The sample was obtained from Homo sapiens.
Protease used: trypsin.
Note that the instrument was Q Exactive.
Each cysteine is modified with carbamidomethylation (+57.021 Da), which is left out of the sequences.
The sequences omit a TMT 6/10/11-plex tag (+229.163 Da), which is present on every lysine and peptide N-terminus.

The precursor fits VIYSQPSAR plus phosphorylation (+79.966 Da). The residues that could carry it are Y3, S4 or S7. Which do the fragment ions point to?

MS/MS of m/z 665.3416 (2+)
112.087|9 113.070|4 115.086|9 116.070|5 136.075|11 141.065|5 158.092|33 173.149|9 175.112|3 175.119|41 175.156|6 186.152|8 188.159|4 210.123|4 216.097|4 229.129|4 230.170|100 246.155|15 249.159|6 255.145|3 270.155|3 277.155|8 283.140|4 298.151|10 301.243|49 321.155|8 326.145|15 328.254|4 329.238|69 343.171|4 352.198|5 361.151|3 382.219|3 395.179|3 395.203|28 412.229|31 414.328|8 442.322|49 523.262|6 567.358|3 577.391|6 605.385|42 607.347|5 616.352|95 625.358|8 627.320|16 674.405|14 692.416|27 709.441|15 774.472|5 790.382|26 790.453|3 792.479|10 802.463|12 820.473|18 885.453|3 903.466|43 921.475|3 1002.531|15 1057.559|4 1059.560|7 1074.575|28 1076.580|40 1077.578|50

b4 at 692.416 and b5 at 820.473 can be matched with the modification on S7, but not with it on S4. It is S7, and not Y3, that fits b3 at 605.385, b4 at 692.416 and b5 at 820.473. The answer is S7, corresponding to VIYSQPS[Phospho]AR.

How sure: 99%
What each peak is: 112.087 R-NH3 immonium; 136.075 Y immonium; 158.092 y1-NH3; 175.119 y1; 216.097 int. SQ; 229.129 y2-NH3; 230.170 intact tag; 246.155 y2; 249.159 int. IY-CO; 277.155 int. IY; 301.243 a1; 329.238 b1; 412.229 y4-H3PO4; 414.328 a2; 442.322 b2; 577.391 a3; 605.385 b3; 616.352 prec-H3PO4++; 627.320 y6-H3PO4; 674.405 b4-H2O; 692.416 b4; 790.382 y7-H3PO4; 792.479 a5; 802.463 b5-H2O; 820.473 b5; 903.466 y8-H3PO4